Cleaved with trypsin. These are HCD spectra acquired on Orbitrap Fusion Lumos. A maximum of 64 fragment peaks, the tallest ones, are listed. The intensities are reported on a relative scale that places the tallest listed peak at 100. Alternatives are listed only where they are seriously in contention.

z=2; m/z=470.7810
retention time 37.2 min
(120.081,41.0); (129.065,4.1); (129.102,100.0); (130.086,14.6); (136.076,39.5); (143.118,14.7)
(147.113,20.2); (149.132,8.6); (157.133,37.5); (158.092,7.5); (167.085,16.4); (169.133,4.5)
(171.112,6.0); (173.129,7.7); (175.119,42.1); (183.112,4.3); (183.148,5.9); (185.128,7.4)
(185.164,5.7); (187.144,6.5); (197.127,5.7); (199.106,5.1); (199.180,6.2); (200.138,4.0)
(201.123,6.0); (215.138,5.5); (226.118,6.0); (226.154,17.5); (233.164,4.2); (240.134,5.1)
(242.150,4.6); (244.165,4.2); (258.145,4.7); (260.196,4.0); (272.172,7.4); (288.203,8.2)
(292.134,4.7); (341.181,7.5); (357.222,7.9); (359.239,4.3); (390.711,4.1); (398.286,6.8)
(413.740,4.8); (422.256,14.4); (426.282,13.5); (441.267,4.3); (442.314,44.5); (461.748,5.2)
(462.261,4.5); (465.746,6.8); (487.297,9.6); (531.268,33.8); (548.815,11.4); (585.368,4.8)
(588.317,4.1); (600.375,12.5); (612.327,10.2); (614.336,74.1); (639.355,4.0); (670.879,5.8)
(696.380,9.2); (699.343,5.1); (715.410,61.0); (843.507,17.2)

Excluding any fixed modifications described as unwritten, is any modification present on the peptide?
None to report.

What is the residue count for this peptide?
8 residues long.

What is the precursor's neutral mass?
939.547 Da. Working: subtract the proton mass 1.00728 from the m/z, then multiply by 2.

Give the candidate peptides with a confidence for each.
PKDIQLAR (confidence 99%)

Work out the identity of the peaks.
{"y1-NH3": 158.092, "y1": 175.119, "b2": 226.154, "b3": 341.181, "y3": 359.239, "y7-NH3^2": 413.740, "y7^2": 422.256, "p-NH3^2": 462.261, "y4": 487.297, "y5": 600.375, "y6": 715.410, "y7": 843.507}

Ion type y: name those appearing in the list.
y1, y3, y4, y5, y6 and y7.

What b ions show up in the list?
b2 and b3.

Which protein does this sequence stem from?
Histone H3.3 (H3-3A, P84243), residues 122 to 129; it is shared, with other genes numbering 4.